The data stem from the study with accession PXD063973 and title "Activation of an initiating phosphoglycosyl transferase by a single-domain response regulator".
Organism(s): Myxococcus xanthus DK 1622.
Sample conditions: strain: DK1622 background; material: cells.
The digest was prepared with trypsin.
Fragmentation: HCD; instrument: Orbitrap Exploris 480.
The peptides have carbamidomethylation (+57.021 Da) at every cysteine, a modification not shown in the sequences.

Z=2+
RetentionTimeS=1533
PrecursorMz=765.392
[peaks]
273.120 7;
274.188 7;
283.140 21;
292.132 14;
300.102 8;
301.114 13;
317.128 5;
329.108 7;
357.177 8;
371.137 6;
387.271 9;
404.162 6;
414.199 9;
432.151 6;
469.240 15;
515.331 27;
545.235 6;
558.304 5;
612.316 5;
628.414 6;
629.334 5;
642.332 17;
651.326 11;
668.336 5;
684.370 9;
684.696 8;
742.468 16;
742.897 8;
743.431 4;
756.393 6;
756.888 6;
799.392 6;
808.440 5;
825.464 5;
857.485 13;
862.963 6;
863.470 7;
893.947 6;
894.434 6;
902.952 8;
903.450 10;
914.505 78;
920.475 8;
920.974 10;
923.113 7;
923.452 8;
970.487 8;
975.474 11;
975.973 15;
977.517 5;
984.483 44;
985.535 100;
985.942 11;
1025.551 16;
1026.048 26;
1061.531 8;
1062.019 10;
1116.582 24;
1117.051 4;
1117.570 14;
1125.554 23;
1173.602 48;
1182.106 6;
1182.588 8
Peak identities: 274.19 -> y2, 387.27 -> y3, 515.33 -> y5, 628.41 -> y6, 857.49 -> y8, 914.51 -> y9, 985.54 -> y10, 1116.58 -> y11, 1173.60 -> y12, 357.18 -> b3, 414.20 -> b4, 545.24 -> b5, 642.33 -> y13-H2O^2, 756.39 -> precursor-H2O^2, 301.11 -> int. DQG, 317.13 -> int. QGM, 432.15 -> int. DQGM, 756.89 -> precursor-H2O^2 iso1
Proposed sequence: LDQGMAGDNIGALVR, 99%
Modified residues: none
Calculated mass: 1528.7668 Da
Share of listed intensity explained: 46%
Bonds covered: 9 of 14
Specificity: one end was not made by the enzyme
Order not shown by the fragments: L1-Q3, D8-N9, G11-A12, V14-R15